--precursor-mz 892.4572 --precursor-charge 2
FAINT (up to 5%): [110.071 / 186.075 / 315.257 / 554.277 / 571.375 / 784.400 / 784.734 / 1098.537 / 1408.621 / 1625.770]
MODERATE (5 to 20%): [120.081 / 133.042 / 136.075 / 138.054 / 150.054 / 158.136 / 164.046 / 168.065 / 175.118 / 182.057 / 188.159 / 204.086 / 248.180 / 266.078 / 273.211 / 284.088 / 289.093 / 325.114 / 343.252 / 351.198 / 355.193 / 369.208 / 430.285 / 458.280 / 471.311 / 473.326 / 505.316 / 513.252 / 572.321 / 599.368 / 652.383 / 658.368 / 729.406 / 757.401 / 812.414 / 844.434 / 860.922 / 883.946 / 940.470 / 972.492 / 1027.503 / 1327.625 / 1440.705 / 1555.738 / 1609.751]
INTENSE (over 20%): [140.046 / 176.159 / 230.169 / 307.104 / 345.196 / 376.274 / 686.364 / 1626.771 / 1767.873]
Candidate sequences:
- (tmt)-DLNNASQC(cam)FEK(tmt) | secure
PTMs: a TMT 6/10/11-plex tag on the N-terminus, carbamidomethylation on C8 and a TMT 6/10/11-plex tag on K11
Chemical formula: C70[13C]8H124N18[15N]2O25S
Monoisotopic mass: 1782.8976 Da
Error: +1.2 ppm
Source protein: Tetratricopeptide repeat protein 21A/21B fourth ARM domain-containing protein (NEMVEDRAFT_v1g173010, A7SPW8)
Annotation:
ion	m/z
y_1+	376.274
y_2+	505.316
y_3+	652.383
y_4+	812.414
y_5+	940.470
y_6+	1027.503
y_7+	1098.537
b_1+	345.196
b_2+	458.280
b_3+	572.321
b_4+	686.364
b_5+	757.401
b_6+	844.434
b_7+	972.492
b_10+	1408.621
a_2+	430.285
a_4+	658.368
a_5+	729.406
precursor-NH3++	883.946
immonium F	120.081
immonium C(cam)	133.042
cleaved tag	230.169

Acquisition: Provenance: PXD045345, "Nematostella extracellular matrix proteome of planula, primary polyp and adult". Species: Nematostella vectensis. The sample: material: decellularized mesoglea (extracellular matrix). Digested with trypsin. Acquired on Q Exactive.